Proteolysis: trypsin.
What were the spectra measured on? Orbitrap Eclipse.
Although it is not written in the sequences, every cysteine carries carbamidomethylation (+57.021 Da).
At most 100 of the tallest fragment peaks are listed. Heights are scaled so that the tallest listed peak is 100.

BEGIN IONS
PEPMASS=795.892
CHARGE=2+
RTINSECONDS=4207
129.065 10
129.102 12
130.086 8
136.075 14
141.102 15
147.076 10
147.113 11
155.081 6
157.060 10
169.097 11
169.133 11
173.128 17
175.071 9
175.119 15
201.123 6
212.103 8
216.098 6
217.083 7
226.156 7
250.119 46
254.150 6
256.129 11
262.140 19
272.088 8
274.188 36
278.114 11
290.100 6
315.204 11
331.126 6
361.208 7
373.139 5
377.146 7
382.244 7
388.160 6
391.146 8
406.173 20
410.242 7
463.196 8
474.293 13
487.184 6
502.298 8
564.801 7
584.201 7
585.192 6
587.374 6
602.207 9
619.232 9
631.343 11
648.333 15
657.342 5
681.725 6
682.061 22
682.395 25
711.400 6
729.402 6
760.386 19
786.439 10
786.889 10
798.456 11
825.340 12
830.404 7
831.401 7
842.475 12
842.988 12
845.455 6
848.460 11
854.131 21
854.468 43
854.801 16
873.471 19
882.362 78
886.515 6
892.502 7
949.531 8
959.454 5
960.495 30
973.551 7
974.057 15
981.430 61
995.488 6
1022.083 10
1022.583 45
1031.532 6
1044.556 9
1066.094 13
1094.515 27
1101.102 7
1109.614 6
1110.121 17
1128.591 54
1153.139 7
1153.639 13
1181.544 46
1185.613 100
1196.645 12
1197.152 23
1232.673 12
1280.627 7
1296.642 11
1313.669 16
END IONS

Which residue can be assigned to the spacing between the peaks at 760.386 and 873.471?
Gap of 113.085 observed, consistent with residue mass 113.084 for leucine or isoleucine (L/I).

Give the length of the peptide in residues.
Its length is 14 residues.

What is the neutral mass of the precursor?
Subtract 1.00728 from the m/z and multiply the result by 2: 1589.769 Da.

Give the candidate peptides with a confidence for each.
NYQGPASLEELDVR (confidence 0.99)

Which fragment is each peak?
136.075 is imm. Y, 175.119 is y1, 250.119 is a2, 256.129 is internal PAS, 274.188 is y2, 278.114 is b2, 388.160 is b3-H2O, 406.173 is b3, 463.196 is b4, 502.298 is y4, 564.801 is y10++, 631.343 is y5, 648.333 is y12-H2O++, 657.342 is y12++, 760.386 is y6, 786.889 is prec-H2O++, 831.401 is b8, 873.471 is y7, 960.495 is y8, 1031.532 is y9, 1128.591 is y10, 1185.613 is y11, 1296.642 is y12-NH3, 1313.669 is y12

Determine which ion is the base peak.
At m/z 1185.613 the ion is y11, which denotes the last 11 residues (GPASLEELDVR), charge 1+.

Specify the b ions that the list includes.
b2, b3, b4 and b8.